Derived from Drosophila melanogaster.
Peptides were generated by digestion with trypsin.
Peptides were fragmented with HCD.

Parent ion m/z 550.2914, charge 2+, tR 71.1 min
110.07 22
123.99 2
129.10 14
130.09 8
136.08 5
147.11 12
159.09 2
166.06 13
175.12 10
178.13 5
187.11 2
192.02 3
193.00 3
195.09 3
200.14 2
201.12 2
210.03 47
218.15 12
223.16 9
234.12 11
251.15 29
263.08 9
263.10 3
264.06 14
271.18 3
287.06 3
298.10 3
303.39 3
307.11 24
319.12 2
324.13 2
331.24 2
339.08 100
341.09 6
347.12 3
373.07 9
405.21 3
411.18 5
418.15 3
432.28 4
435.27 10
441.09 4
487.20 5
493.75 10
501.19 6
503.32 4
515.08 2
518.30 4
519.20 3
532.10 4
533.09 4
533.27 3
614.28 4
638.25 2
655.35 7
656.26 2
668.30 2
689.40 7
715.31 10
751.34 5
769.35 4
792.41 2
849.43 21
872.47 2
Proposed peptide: LHC[Carbamidomethyl]WATIAK [99%]
Modified residues: carbamidomethylation on C3; Monoisotopic mass: 1098.5644 Da; Explained intensity: 34%; Backbone bonds with an ion: 8 of 8; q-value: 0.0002; From protein: ADP,ATP carrier protein (sesB, Q26365); Neutral mass: 1098.568 Da; Termini: one end was not made by the enzyme; Order taken from the database: none
Ions assigned:
H immonium 110.07
y1-H2O 129.10
y1-NH3 130.09
y1 147.11
W immonium 159.09
y2-H2O 200.14
y2-NH3 201.12
y2 218.15
a2 223.16
b2 251.15
y3 331.24
b3 411.18
internal-C[Carbamidomethyl]WA 418.15
y4 432.28
y8++ 493.75
y5 503.32
internal-C[Carbamidomethyl]WAT 519.20
b5 668.30
y6 689.40
b6-H2O 751.34
b6 769.35
y7 849.43